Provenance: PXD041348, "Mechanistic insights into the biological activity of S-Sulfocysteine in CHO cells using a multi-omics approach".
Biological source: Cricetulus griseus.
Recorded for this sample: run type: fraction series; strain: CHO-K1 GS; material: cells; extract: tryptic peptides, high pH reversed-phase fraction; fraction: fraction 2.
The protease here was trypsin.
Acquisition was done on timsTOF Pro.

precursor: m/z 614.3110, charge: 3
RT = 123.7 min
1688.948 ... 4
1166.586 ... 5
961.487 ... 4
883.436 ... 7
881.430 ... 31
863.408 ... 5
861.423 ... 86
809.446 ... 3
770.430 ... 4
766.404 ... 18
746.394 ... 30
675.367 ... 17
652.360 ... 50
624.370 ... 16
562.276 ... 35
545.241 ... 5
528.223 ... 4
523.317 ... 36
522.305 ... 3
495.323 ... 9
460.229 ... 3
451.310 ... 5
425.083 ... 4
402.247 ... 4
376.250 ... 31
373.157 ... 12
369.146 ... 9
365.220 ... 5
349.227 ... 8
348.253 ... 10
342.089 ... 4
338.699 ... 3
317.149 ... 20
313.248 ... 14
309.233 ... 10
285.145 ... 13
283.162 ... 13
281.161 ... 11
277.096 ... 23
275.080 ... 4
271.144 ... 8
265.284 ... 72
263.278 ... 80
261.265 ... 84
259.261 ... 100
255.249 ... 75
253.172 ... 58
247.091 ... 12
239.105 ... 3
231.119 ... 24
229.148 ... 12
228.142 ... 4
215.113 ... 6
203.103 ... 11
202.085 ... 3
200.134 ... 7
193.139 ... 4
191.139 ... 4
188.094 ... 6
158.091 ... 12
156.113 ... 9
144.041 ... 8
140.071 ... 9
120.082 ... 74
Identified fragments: 120.082 (imm(F)), 158.091 (y1-NH3), 348.253 (a1), 376.250 (b1), 402.247 (y3), 495.323 (a2), 523.317 (b2), 545.241 (y4-NH3), 562.276 (y4), 624.370 (a3), 652.360 (b3), 675.367 (y5), 746.394 (y6), 766.404 (b4), 861.423 (y7), 863.408 (b5-H2O), 881.430 (b5)
Candidate: (+304.21)-AFENDVDALC(+57.02)NLR
Reliability: very strong
Modifications: a TMTpro tag on the N-terminus and carbamidomethylation on C10
Monoisotopic mass: 1839.9110 Da
Share of listed intensity explained: 37%
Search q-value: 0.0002
Measured neutral mass: 1839.911 Da